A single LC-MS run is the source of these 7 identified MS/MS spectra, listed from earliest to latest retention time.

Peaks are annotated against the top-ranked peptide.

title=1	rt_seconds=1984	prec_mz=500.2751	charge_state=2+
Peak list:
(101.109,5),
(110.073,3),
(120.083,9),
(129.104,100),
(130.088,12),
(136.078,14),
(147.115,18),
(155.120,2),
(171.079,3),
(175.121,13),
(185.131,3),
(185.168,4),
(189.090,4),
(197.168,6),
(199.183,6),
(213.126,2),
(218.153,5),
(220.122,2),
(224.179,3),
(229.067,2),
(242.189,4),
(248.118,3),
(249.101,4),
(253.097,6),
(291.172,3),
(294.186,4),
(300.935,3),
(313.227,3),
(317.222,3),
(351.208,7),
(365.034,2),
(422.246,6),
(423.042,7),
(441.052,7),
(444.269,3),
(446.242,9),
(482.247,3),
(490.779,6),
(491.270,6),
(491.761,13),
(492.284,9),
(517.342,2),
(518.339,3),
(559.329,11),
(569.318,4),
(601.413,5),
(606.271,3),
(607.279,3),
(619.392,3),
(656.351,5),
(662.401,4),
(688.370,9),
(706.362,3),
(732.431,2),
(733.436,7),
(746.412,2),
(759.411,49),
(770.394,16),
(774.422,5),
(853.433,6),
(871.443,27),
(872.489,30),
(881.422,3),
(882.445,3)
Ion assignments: y(1) (147.115), y(2) (294.186), y(3) (351.208), y(4) (422.246), y(5) (569.318), y(6) (656.351), y(7) (770.394), y(8) (871.443), b(7) (706.362), b(8) (853.433), y(1)-H2O (129.104), y(1)-NH3 (130.088), b(2)-NH3 (213.126), a(1) (101.109), prec-H2O²⁺ (491.270), prec-NH3²⁺ (491.761), immonium F (120.083)
Leading candidate: KTNSFAGFK 0.99
Theoretical neutral mass: 998.5185 Da
Matched intensity: 46%
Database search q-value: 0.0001
Likely co-fragmented peptide: KLAEIGVDR, charge 2, m/z 500.80; its peaks: y(1) (175.121), b(2) (242.189), b(3) (313.227), y(4) (446.242), y(5) (559.329), y(6) (688.370), y(7) (759.411)

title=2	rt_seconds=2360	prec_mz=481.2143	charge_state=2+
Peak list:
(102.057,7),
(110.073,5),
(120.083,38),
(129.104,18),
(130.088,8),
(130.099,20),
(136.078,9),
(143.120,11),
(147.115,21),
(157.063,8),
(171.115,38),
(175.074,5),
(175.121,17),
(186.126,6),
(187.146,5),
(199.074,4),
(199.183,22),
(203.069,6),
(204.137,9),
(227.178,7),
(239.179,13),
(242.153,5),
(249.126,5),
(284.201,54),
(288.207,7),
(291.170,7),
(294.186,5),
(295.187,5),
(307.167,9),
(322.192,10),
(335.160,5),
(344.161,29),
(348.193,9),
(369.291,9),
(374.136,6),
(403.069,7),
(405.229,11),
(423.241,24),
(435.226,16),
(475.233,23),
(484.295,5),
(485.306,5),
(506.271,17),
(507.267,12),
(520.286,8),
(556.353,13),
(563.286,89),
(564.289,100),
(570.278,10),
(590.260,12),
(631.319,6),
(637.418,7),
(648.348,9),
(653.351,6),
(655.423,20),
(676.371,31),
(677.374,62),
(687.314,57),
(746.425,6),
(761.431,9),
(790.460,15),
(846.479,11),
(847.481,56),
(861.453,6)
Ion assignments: y(1) (175.121), y(2) (322.192), y(3) (423.241), y(4) (570.278), y(3)-H2O (405.229), y(4)-CH4SO (506.271), b(3)-H2O (374.136), a(1) (102.057), immonium F (120.083)
Leading candidate: EDFM[+15.9949]TFR 0.90
Theoretical neutral mass: 960.4011 Da
Matched intensity: 13%
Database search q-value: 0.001

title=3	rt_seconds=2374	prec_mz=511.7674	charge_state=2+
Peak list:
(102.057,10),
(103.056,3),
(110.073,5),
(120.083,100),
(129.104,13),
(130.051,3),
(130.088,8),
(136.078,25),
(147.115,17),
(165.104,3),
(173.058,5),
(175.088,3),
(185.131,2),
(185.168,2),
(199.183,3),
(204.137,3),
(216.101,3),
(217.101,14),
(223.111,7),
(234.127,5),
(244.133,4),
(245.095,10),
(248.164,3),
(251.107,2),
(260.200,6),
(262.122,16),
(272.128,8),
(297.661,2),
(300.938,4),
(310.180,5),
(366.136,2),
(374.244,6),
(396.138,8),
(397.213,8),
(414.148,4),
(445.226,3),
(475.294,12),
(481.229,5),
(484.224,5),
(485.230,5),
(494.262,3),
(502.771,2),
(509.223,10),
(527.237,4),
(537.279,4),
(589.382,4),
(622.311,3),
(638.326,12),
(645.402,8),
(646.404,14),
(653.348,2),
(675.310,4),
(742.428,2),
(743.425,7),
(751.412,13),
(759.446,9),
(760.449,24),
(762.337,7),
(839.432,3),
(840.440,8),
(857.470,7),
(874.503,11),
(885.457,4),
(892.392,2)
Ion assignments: y(1) (147.115), y(2) (248.164), y(5) (537.279), y(6) (638.326), y(7) (751.412), b(2) (173.058), b(3) (272.128), y(1)-H2O (129.104), y(1)-NH3 (130.088), a(3) (244.133)
Leading candidate: DGVLTASMTK 0.90
Theoretical neutral mass: 1021.5114 Da
Matched intensity: 17%
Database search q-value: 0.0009
Likely co-fragmented peptide: EM[+15.9949]HLLESYDSYK, charge 3, m/z 510.90; its peaks: y(2) (310.180), y(3) (397.213), b(3) (414.148), b(4) (527.237), y(5) (675.310), y(6) (762.337)

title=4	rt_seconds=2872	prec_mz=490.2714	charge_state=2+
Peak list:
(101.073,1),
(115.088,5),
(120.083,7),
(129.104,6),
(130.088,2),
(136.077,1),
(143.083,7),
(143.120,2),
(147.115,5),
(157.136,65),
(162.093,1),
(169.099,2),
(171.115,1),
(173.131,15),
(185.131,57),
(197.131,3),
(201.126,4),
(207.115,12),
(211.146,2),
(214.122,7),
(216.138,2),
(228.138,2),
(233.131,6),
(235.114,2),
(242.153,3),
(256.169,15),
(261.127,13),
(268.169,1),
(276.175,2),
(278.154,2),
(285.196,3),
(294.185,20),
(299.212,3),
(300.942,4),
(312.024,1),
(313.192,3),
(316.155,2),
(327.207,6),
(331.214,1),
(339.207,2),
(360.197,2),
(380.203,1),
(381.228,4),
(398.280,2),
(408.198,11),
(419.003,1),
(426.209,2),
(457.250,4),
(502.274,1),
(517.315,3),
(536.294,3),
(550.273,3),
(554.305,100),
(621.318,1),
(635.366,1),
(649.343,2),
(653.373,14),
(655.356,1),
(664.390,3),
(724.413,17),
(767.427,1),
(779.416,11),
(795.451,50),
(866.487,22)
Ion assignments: y(3) (331.214), y(5) (517.315), y(6) (664.390), y(7) (779.416), b(2) (201.126), b(3) (316.155), a(2) (173.131), immonium F (120.083)
Leading candidate: SIDFSVVGR 0.90
Theoretical neutral mass: 978.5134 Da
Matched intensity: 8%
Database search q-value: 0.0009
Likely co-fragmented peptide: LAAAVPYFK, charge 2, m/z 490.29; its peaks: y(1) (147.115), b(2) (185.131), b(3) (256.169), y(2) (294.185), b(4) (327.207), y(3) (457.250), y(4) (554.305), y(5) (653.373), y(6) (724.413), y(7) (795.451), y(8) (866.487)

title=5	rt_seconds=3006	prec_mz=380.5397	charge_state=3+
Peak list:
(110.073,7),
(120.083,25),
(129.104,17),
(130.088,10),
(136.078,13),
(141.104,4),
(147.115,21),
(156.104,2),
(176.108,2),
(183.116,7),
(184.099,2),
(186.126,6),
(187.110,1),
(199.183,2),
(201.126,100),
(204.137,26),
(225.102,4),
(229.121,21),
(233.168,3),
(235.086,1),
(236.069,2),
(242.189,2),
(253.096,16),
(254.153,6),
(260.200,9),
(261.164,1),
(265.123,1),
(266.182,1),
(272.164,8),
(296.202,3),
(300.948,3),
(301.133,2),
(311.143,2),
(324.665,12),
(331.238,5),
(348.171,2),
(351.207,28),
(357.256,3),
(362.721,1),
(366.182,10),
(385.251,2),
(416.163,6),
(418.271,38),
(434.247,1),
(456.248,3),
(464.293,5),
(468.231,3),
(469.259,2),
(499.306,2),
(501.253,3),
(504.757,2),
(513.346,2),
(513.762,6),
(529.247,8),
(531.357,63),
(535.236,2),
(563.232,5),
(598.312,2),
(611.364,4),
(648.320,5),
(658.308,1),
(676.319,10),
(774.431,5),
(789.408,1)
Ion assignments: y(1) (147.115), y(2) (204.137), y(3) (351.207), y(3)²⁺ (176.108), y(4) (464.293), y(5) (611.364), y(6) (774.431), y(7)²⁺ (456.248), y(8)²⁺ (513.762), b(2) (229.121), b(3) (366.182), b(4) (529.247), b(5) (676.319), b(6) (789.408), y(1)-H2O (129.104), y(1)-NH3 (130.088), y(2)-H2O (186.126), y(2)-NH3 (187.110), y(8)-H2O²⁺ (504.757), b(3)-H2O (348.171), b(5)-H2O (658.308), a(2) (201.126), a(4) (501.253), a(5) (648.320), int DH-CO (225.102), int FI-CO (233.168), int DH (253.096), int FI (261.164), int HY (301.133), int YF (311.143), int DHY (416.163), int DHYF (563.232), immonium H (110.073), immonium F (120.083), immonium Y (136.078)
Leading candidate: LDHYFIFGK 0.99
Theoretical neutral mass: 1138.5811 Da
Matched intensity: 67%
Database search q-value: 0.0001

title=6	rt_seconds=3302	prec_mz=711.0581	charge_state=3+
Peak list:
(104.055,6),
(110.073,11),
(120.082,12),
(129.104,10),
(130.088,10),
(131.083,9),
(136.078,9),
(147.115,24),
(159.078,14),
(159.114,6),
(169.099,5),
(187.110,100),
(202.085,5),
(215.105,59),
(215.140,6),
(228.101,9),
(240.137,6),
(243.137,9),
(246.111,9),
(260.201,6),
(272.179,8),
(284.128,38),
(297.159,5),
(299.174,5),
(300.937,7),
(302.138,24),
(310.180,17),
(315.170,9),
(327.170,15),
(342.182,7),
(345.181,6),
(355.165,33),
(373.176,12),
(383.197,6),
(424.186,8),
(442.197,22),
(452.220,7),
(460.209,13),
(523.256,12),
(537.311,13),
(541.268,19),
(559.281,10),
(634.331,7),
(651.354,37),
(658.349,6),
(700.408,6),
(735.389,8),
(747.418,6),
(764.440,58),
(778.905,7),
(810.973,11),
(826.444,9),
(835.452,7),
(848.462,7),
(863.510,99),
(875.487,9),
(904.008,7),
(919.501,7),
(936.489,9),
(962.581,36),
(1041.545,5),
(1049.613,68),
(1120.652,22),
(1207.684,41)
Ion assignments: y(1) (147.115), y(2) (260.201), y(8) (848.462), y(9) (919.501), b(6) (634.331), b(7) (747.418), b(9) (875.487), b(15)²⁺ (735.389), b(16)²⁺ (778.905), b(17)²⁺ (835.452), b(19)²⁺ (936.489), y(1)-H2O (129.104), y(1)-NH3 (130.088), b(17)-H2O²⁺ (826.444), immonium M (104.055), immonium H (110.073), immonium F (120.082)
Leading candidate: RTFATGIAGISHAADSLMAIK 0.90
Theoretical neutral mass: 2130.1256 Da
Matched intensity: 14%
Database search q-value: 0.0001

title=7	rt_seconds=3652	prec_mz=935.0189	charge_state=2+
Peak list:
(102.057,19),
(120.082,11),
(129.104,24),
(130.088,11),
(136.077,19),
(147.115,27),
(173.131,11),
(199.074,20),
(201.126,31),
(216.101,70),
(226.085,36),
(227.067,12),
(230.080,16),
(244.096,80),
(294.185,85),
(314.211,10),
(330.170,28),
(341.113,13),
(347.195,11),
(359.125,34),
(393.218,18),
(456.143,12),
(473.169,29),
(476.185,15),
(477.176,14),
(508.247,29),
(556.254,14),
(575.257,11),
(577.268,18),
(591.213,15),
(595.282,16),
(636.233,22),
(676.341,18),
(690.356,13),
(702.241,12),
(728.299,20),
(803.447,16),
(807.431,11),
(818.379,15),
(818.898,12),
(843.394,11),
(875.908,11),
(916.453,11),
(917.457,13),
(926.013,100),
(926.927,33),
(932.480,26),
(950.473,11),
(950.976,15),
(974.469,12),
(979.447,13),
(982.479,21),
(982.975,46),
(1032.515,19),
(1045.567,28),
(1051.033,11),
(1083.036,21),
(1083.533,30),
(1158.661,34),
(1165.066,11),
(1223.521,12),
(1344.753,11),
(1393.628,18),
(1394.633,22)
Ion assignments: y(1) (147.115), y(3) (347.195), y(6) (690.356), y(8) (932.480), y(9) (1045.567), y(10) (1158.661), y(12) (1344.753), y(1)-H2O (129.104), y(1)-NH3 (130.088), y(3)-NH3 (330.170), b(4)-NH3 (393.218), b(5)-NH3 (508.247), b(6)-NH3 (595.282), b(8)-NH3 (807.431), prec-H2O²⁺ (926.013), immonium E (102.057)
Leading candidate: QPLADSVLLELTNQAEK 0.90
Theoretical neutral mass: 1867.9891 Da
Matched intensity: 28%
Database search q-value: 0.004
Likely co-fragmented peptide: NEDNYTVLTDIQGLEDHLGDM[+15.9949]DFK, charge 3, m/z 933.43; its peaks: b(2) (244.096), y(2) (294.185), b(3) (359.125), b(4) (473.169), y(4) (556.254), b(5) (636.233), y(6) (728.299)

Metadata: Sample details: material: bacterial cells; medium: meat simulation medium; time: exponential growth phase. Protein digestion was performed with trypsin. MS/MS on Q Exactive HF-X, fragmentation by HCD.